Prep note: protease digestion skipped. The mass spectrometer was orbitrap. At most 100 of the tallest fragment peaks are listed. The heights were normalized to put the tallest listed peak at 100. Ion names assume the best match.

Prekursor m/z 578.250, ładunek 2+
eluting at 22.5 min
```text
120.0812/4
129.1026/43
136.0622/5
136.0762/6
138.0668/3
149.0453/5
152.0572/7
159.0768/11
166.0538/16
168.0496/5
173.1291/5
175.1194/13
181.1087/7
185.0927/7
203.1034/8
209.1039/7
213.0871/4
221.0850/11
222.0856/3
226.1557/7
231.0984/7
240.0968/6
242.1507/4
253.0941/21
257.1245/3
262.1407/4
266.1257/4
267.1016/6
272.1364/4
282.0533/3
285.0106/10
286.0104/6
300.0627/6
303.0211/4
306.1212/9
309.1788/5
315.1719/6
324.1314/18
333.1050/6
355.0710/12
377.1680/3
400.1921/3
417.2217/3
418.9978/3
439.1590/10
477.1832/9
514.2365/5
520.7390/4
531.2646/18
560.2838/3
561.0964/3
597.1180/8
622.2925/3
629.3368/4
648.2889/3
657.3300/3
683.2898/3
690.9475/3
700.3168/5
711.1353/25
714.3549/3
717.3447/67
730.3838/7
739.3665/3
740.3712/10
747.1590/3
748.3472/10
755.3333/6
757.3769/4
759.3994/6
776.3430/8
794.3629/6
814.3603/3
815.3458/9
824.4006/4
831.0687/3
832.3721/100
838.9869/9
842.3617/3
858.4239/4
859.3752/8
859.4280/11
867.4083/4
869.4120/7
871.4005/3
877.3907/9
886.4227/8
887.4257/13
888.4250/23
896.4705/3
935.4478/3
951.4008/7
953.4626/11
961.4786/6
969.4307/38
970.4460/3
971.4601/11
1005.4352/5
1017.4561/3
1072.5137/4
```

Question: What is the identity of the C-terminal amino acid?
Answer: Arginine (R).

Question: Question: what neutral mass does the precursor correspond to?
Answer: Using (m/z − 1.00728) × 2, the mass is 1154.485 Da.

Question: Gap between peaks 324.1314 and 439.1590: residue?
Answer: Subtraction gives 115.0276, which matches the residue mass of aspartate (D) (115.0269).

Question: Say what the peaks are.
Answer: 175.1194 is y1; 417.2217 is y3; 531.2646 is y4; 717.3447 is y5; 832.3721 is y6; 969.4307 is y7; 520.7390 is y8(2+); 324.1314 is b3; 439.1590 is b4; 272.1364 is y2-17; 400.1921 is y3-17; 514.2365 is y4-17; 700.3168 is y5-17; 814.3603 is y6-18; 815.3458 is y6-17; 306.1212 is b3-18; 159.0768 is a2

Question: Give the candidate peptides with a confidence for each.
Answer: DAHDWNQNR
Assignment confidence: 0.99
Next best: none

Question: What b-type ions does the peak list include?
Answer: b3 and b4.